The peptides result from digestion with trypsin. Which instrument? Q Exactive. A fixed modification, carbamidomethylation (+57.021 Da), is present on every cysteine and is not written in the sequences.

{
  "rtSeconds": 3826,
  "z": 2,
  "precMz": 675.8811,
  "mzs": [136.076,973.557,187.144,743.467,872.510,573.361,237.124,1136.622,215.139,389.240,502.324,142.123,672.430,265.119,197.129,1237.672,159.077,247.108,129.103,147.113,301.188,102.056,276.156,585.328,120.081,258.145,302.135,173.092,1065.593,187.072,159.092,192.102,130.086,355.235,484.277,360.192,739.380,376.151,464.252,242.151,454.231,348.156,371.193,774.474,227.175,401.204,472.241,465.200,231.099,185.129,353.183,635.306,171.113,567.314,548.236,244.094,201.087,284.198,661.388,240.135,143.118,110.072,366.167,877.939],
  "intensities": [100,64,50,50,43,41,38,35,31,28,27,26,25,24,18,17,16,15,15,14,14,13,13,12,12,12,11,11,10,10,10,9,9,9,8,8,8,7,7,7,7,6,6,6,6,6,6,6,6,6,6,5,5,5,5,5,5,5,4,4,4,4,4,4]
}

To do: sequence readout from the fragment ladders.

For precursor m/z 675.8811 and charge 2+: neutral mass 1349.748 Da.

Here is the y series, read from the C-terminus and starting from water plus a proton (19.018):
y1 147.113: +128.095 = K
y2 276.156: +129.043 = E
y3 389.240: +113.084 = L/I
y4 502.324: +113.084 = L/I
y5 573.361: +71.037 = A
y6 672.430: +99.069 = V
y7 743.467: +71.037 = A
y8 872.510: +129.043 = E
y9 973.557: +101.047 = T
y10 1136.622: +163.065 = Y
y11 1237.672: +101.050 = T
Last y ion to whole peptide (MH+): 113.08 = L/I

Spectrum assigned to ITYTEAVALLEK (calc. 1349.744 Da). The steps do not tell L from I, so the letters chosen there are not shown by the ladders.

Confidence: 0.99
Assigned peaks: 102.056 imm. E | 129.103 y1-H2O | 130.086 y1-NH3 | 136.076 imm. Y | 143.118 internal AV-CO | 147.113 y1 | 171.113 internal AV | 173.092 internal EA-CO | 185.129 internal AL | 187.144 a2 | 197.129 b2-H2O | 201.087 internal EA | 215.139 b2 | 227.175 internal LL | 231.099 internal TE | 237.124 internal TY-CO | 242.151 internal AVA | 247.108 internal TY-H2O | 258.145 y2-H2O | 265.119 internal TY | 276.156 y2 | 284.198 internal VAL | 302.135 internal TEA | 348.156 internal TYT-H2O | 355.235 internal AVAL | 360.192 b3-H2O | 366.167 internal TYT | 371.193 internal EAVA | 389.240 y3 | 401.204 internal TEAV | 465.200 internal YTEA | 502.324 y4 | 573.361 y5 | 672.430 y6 | 743.467 y7 | 872.510 y8 | 973.557 y9 | 1136.622 y10 | 1237.672 y11